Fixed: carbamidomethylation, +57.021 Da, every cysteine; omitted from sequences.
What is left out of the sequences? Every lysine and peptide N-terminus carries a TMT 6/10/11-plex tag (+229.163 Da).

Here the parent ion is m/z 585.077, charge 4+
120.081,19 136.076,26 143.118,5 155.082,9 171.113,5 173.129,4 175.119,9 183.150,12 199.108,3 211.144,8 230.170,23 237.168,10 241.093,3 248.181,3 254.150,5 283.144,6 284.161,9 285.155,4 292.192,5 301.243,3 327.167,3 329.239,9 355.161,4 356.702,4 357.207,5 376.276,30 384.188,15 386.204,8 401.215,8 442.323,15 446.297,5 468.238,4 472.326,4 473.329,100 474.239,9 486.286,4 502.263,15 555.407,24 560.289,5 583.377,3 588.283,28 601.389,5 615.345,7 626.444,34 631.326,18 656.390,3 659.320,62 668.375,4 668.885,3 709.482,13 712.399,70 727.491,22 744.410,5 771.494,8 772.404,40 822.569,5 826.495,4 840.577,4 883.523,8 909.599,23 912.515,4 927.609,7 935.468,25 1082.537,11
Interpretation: DENAIYFLGNSLGLQPK
How sure: 0.99
Formula: C101[13C]8H171N23[15N]2O31
Calculated mass: 2336.2782 Da
Explained intensity: 51%
Backbone bonds with an ion: 10 of 16
Protein match: Kynureninase (KYNU, Q16719)
Precursor neutral mass: 2336.279 Da
Residues whose order the peaks leave open: D1-E2, L8-L12, G13-L14
Ion assignments: 120.081 [immonium F], 136.076 [immonium Y], 143.118 [internal LG-CO], 171.113 [internal LG], 230.170 [intact tag], 237.168 [y2^2], 285.155 [internal LGN], 376.276 [y1], 473.329 [y2], 474.239 [b2], 560.289 [a3], 583.377 [y3-H2O], 588.283 [b3], 601.389 [y3], 631.326 [a4], 659.320 [b4], 744.410 [a5], 771.494 [y5], 772.404 [b5], 935.468 [b6], 1082.537 [b7]
Probably co-isolated: VLLATLSIPITPER, charge 3, m/z 584.70; its peaks: 175.119 [y1], 401.215 [y3], 442.323 [b2], 502.263 [y4], 555.407 [b3], 615.345 [y5], 626.444 [b4], 712.399 [y6], 727.491 [b5], 840.577 [b6], 912.515 [y8], 927.609 [b7]

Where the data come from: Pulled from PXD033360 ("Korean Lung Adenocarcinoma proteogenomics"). Sample species: Homo sapiens. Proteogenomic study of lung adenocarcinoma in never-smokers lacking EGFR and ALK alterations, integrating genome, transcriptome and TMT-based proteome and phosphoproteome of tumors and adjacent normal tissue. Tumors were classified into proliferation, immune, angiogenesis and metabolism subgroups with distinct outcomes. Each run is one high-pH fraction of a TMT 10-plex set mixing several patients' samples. Protease for the digest: trypsin. The instrument in this experiment was Q Exactive; ions were fragmented by HCD.